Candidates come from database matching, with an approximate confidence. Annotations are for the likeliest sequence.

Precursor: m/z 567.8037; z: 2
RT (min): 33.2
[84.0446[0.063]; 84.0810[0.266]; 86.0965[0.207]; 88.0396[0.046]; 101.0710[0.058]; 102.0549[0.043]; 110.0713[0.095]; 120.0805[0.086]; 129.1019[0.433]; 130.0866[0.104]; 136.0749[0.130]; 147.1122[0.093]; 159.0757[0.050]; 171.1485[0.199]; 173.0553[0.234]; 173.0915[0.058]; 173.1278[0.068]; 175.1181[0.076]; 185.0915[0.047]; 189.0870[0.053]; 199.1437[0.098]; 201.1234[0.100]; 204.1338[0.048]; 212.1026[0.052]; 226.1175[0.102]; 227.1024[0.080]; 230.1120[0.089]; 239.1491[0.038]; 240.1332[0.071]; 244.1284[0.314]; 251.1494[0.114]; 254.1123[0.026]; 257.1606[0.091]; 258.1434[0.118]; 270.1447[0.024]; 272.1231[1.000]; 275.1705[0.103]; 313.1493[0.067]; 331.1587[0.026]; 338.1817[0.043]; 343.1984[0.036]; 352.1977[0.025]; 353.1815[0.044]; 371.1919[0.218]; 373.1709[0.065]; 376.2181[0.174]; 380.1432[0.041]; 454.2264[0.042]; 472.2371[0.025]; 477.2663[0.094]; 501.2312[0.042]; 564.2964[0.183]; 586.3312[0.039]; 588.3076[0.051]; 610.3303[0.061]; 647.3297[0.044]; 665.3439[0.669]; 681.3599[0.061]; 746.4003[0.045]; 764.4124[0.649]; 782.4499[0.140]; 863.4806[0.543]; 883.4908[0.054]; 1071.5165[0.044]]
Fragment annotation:
y1 +K 147.1122
y2 +Q 275.1705
y3 +T 376.2181
y4 +T 477.2663
y5 +S 564.2964
y6 +T 665.3439
y7 +V 764.4124
y8 +V 863.4806
b2 +DG 173.0553
b3 +V 272.1231
b4 +V 371.1919
y1-H2O 129.1019
y1-NH3 130.0866
y2-H2O 257.1606
y2-NH3 258.1434
y6-H2O 647.3297
y7-H2O 746.4003
b3-H2O 254.1123
b4-H2O 353.1815
a1 88.0396
a3 244.1284
a4 343.1984
int(VV-CO) 171.1485
int(VT-CO) 173.1278
int(TS) 189.0870
int(VV) 199.1437
int(VT) 201.1234
int(TQ-H2O) 212.1026
int(TQ) 230.1120
int(TTQ-H2O) 313.1493
int(TTQ) 331.1587
Q-NH3 immonium 84.0446
K-NH3 immonium 84.0810
Q immonium 101.0710
Best match: DGVVVTSTTQK
Assignment confidence: 99%
Other contenders: nothing close
Molecular formula: C47H83N13O19
Precursor error: +0.0 ppm
Share of listed intensity explained: 76%
Backbone bonds with an ion: 9 of 10
Order not fixed by the main ion series: D1-G2

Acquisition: Species: Mytilus edulis. Recorded for this sample: material: digestive gland mitochondria; extract: phosphoprotein enrichment; treatment: normoxic control. Digestion protease: trypsin. MS/MS acquired on Q Exactive.